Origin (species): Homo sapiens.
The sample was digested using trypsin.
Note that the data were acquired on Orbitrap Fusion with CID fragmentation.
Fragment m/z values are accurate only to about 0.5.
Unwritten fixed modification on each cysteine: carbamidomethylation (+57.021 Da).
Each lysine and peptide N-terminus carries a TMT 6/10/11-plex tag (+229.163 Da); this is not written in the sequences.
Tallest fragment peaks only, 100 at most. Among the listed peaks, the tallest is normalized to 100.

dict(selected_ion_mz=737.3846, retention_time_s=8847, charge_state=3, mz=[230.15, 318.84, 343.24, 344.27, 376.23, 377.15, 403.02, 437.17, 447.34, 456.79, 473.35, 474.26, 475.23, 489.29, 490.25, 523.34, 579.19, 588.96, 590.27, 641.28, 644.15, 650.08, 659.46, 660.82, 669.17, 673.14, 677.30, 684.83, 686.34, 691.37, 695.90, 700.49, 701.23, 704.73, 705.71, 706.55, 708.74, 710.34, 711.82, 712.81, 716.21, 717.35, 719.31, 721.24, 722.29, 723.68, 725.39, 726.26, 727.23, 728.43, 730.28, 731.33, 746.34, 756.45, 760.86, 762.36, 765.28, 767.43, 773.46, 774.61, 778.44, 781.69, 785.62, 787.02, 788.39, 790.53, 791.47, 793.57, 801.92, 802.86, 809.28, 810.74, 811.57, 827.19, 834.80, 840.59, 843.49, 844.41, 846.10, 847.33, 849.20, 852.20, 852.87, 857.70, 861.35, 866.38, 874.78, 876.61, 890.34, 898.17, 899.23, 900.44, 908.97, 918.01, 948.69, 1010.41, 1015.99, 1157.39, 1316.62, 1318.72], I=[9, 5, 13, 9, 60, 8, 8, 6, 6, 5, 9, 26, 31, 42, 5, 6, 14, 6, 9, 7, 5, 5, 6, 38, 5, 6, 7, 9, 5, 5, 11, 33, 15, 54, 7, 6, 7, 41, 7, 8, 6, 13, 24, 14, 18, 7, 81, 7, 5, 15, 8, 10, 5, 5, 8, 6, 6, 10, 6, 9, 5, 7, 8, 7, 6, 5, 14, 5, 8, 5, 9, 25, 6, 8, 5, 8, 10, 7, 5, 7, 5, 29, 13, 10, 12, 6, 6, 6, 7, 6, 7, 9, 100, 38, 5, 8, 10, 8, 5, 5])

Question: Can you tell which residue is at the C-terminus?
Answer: It is lysine (K).

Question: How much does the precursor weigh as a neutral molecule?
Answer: 2209.132 Da, which is the difference m/z − 1.00728 multiplied by 3.

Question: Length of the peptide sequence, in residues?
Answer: Residue count: 14.

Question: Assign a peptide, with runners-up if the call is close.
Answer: YTDCLQFYVNSTLK (prob. 0.90)

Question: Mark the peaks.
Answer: 908.97 b_13-H2O^2 or y_13^2 | 376.23 y_1 | 489.29 y_2 | 710.34 b_9^2 | 660.82 b_8^2 | 918.01 b_13^2 | 810.74 b_11^2 | 701.23 b_9-H2O^2 | 721.24 y_10^2 | 791.47 y_5 | 579.19 b_7^2 | 861.35 b_12^2 | 731.33 parent-H2O^3 | 767.43 b_10^2 | 900.44 y_13-H2O^2 | 590.27 y_3 | 1010.41 b_6 | 1157.39 b_7 | 377.15 y_1 M+1 | 677.30 y_4 | 659.46 y_4-H2O | 773.46 y_5-H2O | 490.25 y_2 M+1

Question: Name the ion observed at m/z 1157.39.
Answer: The ion b_7 gives the peak at m/z 1157.39; it corresponds to the first 7 residues (YTDCLQF), charge 1+.

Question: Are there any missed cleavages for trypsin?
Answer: None were missed.

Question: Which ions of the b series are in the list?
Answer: b6, b7, b8, b9, b10, b11, b12 and b13.